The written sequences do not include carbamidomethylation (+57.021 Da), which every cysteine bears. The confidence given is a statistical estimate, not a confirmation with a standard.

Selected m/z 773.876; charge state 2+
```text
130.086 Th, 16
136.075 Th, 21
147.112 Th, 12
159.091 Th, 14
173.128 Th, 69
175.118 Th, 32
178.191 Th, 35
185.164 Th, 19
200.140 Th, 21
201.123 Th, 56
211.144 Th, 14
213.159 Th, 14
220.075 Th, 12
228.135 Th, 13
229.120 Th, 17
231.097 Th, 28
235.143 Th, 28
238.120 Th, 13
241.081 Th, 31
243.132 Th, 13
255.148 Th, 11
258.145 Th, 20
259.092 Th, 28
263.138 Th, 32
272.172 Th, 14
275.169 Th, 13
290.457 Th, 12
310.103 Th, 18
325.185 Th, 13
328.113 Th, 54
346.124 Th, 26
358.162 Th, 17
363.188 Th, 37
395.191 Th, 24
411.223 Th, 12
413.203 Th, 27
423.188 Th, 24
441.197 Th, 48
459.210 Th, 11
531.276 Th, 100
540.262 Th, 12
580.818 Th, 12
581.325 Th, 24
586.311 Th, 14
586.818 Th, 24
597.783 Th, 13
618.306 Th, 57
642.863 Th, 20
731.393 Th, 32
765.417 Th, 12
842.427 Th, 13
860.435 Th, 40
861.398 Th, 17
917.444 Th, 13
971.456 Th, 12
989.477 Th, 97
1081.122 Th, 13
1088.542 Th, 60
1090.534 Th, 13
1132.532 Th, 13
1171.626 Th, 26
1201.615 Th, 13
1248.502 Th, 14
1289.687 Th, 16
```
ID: EESLVEELSPASEK
Certainty: 99%
Mods: none; Calculated mass: 1545.7410 Da; Matched intensity: 60%; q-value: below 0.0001; Protein match: Bcl-2-like protein 13 (BCL2L13, Q9BXK5); Measured neutral mass: 1545.737 Da; Stretches of unproven order: P10-A11, S12-E13
Fragment matches: 147.112 (y1); 363.188 (y3); 531.276 (y5); 618.306 (y6); 731.393 (y7); 860.435 (y8); 989.477 (y9); 1088.542 (y10); 1201.615 (y11); 259.092 (b2); 346.124 (b3); 459.210 (b4); 130.086 (y1-NH3); 258.145 (y2-H2O); 842.427 (y8-H2O); 971.456 (y9-H2O); 241.081 (b2-H2O); 328.113 (b3-H2O); 441.197 (b4-H2O); 540.262 (b5-H2O); 231.097 (a2); 173.128 (internal SL-CO); 185.164 (internal LV-CO); 201.123 (internal SL); 213.159 (internal LV); 229.120 (internal VE); 243.132 (internal EL); 358.162 (internal VEE)

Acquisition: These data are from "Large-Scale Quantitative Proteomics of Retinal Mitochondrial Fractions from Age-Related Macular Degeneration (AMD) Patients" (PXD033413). The sample under study is from Homo sapiens. Recorded for this sample: material: retinal pigment epithelium, organelle-enriched fraction; clinical group: no AMD (Minnesota Grading System stage 1). The protein sample was treated with trypsin for digestion. Run on Orbitrap Fusion Lumos.